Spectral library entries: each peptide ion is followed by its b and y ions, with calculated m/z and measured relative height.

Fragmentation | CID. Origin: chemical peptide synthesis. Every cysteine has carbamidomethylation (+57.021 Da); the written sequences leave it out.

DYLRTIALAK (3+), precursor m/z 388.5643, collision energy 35
(147.113 60) = y1
(201.639 30) = y4++
(218.150 40) = y2
(258.181 20) = y5++
(274.645 70) = b4++
(279.098 140) = b2
(308.705 40) = y6++
(325.169 90) = b5++
(331.234 120) = y3
(381.711 150) = b6++
(402.271 570) = y4
(417.229 30) = b7++
(443.298 1000) = y8++
(473.771 20) = b8++
(509.290 30) = b9++
(515.355 30) = y5
(524.829 190) = y9++
(548.283 40) = b4
(616.403 40) = y6
(649.330 70) = b5
(762.414 10) = b6

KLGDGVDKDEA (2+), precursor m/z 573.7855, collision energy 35
(219.098 68) = y2
(242.186 122) = b2
(299.208 68) = b3
(334.124 54) = y3
(343.179 68) = b7++
(407.227 27) = b8++
(414.235 959) = b4
(424.685 41) = y8++
(453.196 68) = y9++
(462.219 487) = y4
(464.740 689) = b9++
(471.256 122) = b5
(509.738 54) = y10++
(529.262 865) = b10++
(577.246 68) = y5
(676.315 54) = y6
(685.352 797) = b7
(733.336 1000) = y7
(813.446 500) = b8
(848.363 95) = y8
(905.385 986) = y9
(928.473 351) = b9
(1018.469 784) = y10

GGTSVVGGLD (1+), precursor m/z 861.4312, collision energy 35
(402.198 54) = b5
(460.240 541) = y5
(501.267 270) = b6
(558.288 135) = b7
(559.309 81) = y6
(615.310 162) = b8
(646.341 81) = y7
(728.394 1000) = b9
(747.388 27) = y8

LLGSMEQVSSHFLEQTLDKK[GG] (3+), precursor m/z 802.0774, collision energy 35
(261.156 30) = y1
(359.708 10) = y5++
(371.229 20) = b4
(389.251 70) = y2
(423.738 10) = y6++
(488.259 10) = y7++
(502.269 20) = b5
(504.278 110) = y3
(544.801 10) = y8++
(585.285 30) = b11++
(617.362 120) = y4
(618.335 50) = y9++
(631.312 40) = b6
(658.819 40) = b12++
(686.865 30) = y10++
(715.361 90) = b13++
(718.409 90) = y5
(730.381 50) = y11++
(759.371 110) = b7
(773.897 90) = y12++
(779.882 90) = b14++
(823.431 70) = y13++
(843.911 70) = b15++
(846.468 60) = y6
(858.439 40) = b8
(887.460 90) = y14++
(894.435 90) = b16++
(945.471 20) = b9
(950.977 30) = b17++
(951.981 230) = y15++
(975.511 90) = y7
(1008.491 90) = b18++
(1017.502 110) = y16++
(1032.503 70) = b10
(1061.018 80) = y17++
(1072.538 60) = b19++
(1088.595 40) = y8
(1089.528 1000) = y18++
(1146.070 70) = y19++
(1429.714 30) = b13
(1558.757 10) = b14

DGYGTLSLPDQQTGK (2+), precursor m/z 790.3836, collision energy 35
(305.182 20) = y3
(433.241 20) = y4
(494.188 30) = b5
(543.793 20) = y10++
(561.299 50) = y5
(607.272 70) = b6
(622.828 30) = y12++
(676.326 140) = y6
(694.304 60) = b7
(704.359 40) = y13++
(732.870 20) = y14++
(773.379 1000) = y7
(807.388 70) = b8
(886.463 220) = y8
(973.495 390) = y9
(1086.579 110) = y10
(1147.527 10) = b11
(1187.627 20) = y11
(1244.648 30) = y12
(1275.585 20) = b12
(1376.633 20) = b13